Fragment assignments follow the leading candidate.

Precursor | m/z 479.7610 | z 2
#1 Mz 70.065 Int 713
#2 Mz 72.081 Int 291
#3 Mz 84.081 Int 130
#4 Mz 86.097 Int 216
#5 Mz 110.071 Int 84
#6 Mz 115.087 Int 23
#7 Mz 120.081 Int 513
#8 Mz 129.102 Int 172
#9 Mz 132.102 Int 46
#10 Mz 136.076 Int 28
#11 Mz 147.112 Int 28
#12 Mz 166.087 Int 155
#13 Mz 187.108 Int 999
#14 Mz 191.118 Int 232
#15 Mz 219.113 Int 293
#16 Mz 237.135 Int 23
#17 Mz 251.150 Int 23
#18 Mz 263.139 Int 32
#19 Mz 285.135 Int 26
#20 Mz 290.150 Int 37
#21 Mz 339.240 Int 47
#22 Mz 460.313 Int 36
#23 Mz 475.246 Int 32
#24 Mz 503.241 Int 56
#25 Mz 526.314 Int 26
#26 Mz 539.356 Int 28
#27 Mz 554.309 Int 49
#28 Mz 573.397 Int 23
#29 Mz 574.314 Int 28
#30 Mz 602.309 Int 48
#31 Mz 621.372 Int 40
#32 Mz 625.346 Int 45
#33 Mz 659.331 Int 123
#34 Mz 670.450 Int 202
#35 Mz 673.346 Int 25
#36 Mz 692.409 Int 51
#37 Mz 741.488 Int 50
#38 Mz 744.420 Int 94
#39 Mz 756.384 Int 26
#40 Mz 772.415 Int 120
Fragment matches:
187.108 → y2+ +PA
219.113 → b2+ +FA
503.241 → b4+ +FH
602.309 → b5+ +V
659.331 → b6+ +G
772.415 → b7+ +L
191.118 → a2+
475.246 → a4+
574.314 → a5+
744.420 → a7+
237.135 → internal-HV
285.135 → internal-FH
70.065 → immonium P
72.081 → immonium V
86.097 → immonium L/I
110.071 → immonium H
120.081 → immonium F
Possible peptides:
- FAFHVGLPA - almost certain, 99%
Monoisotopic mass: 957.5072 Da
Error: +0.2 ppm
Bonds covered: 5 of 8

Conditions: Species in the dataset: Homo sapiens and Human immunodeficiency virus 1. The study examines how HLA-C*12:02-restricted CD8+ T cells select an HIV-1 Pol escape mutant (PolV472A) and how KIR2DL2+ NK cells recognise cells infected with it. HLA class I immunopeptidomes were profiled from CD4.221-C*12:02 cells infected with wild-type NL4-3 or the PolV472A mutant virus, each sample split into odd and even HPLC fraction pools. Sample conditions: strain: CD4.221-C*12:02; material: B lymphoblastoid cells; treatment: HIV-1 NL4-3 PolV472A infection; genotype: virus Pol V472A mutant; time: 3 days post infection; extract: HLA class I peptides (W6/32 immunoprecipitation); fraction: even fraction pool. The peptides were not produced by a protease digestion step. Instrument | Q Exactive HF.